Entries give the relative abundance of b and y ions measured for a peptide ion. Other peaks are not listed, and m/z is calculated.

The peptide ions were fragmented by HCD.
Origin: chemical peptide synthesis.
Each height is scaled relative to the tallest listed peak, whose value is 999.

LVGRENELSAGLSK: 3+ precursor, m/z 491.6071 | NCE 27
147.113 Th / 75 <y1>
213.160 Th / 105 <b2>
234.145 Th / 52 <y2>
281.663 Th / 15 <y6 2+>
399.709 Th / 108 <b7 2+>
404.250 Th / 58 <y4>
475.287 Th / 55 <y5>
499.767 Th / 18 <b9 2+>
562.320 Th / 250 <y6>
630.831 Th / 999 <y12 2+>
675.404 Th / 56 <y7>
680.365 Th / 383 <y13 2+>
798.410 Th / 141 <b7>
911.495 Th / 16 <b8>

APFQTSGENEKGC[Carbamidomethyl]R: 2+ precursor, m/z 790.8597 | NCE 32
169.097 Th / 427 <b2>
175.119 Th / 116 <y1>
316.166 Th / 165 <b3>
335.150 Th / 83 <y2>
392.171 Th / 167 <y3>
444.224 Th / 219 <b4>
520.266 Th / 202 <y4>
545.272 Th / 86 <b5>
569.251 Th / 241 <y10 2+>
633.281 Th / 262 <y11 2+>
689.325 Th / 104 <b7>
706.815 Th / 221 <y12 2+>
755.341 Th / 532 <y13 2+>
763.352 Th / 195 <y6>
949.416 Th / 443 <y8>
1036.448 Th / 750 <y9>
1137.495 Th / 999 <y10>
1265.554 Th / 388 <y11>
1412.622 Th / 378 <y12>

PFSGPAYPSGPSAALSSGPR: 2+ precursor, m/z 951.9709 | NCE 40
175.119 Th / 82 <y1>
245.128 Th / 136 <b2>
272.172 Th / 48 <y2>
329.193 Th / 60 <y3>
332.160 Th / 163 <b3>
389.182 Th / 126 <b4>
416.225 Th / 52 <y4>
486.235 Th / 52 <b5>
503.257 Th / 87 <y5>
557.272 Th / 49 <b6>
592.307 Th / 21 <y13 2+>
616.341 Th / 46 <y6>
687.378 Th / 38 <y7>
758.416 Th / 48 <y8>
845.448 Th / 28 <y9>
942.500 Th / 101 <y10>
999.522 Th / 120 <y11>
1086.554 Th / 94 <y12>
1183.607 Th / 999 <y13>
1346.670 Th / 105 <y14>
1417.707 Th / 46 <y15>
1514.760 Th / 43 <y16>
1571.781 Th / 24 <y17>
1658.813 Th / 28 <y18>

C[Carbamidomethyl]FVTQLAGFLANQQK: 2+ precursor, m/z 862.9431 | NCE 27
147.113 Th / 45 <y1>
308.106 Th / 699 <b2>
403.230 Th / 62 <y3>
407.175 Th / 533 <b3>
508.222 Th / 172 <b4>
517.273 Th / 329 <y4>
588.310 Th / 302 <y5>
636.281 Th / 107 <b5>
701.394 Th / 265 <y6>
749.365 Th / 199 <b6>
820.402 Th / 91 <b7>
848.462 Th / 171 <y7>
905.484 Th / 877 <y8>
976.521 Th / 999 <y9>
1024.492 Th / 86 <b9>
1089.605 Th / 670 <y10>
1217.664 Th / 290 <y11>
1318.711 Th / 747 <y12>
1417.780 Th / 272 <y13>

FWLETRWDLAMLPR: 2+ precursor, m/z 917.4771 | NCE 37
175.119 Th / 470 <y1>
272.172 Th / 500 <y2>
334.155 Th / 792 <b2>
447.239 Th / 86 <b3>
629.840 Th / 613 <y10 2+>
700.417 Th / 999 <y6>
833.430 Th / 121 <b6>
1001.524 Th / 465 <y8>
1134.537 Th / 526 <b8>
1318.658 Th / 138 <b10>
1449.698 Th / 295 <b11>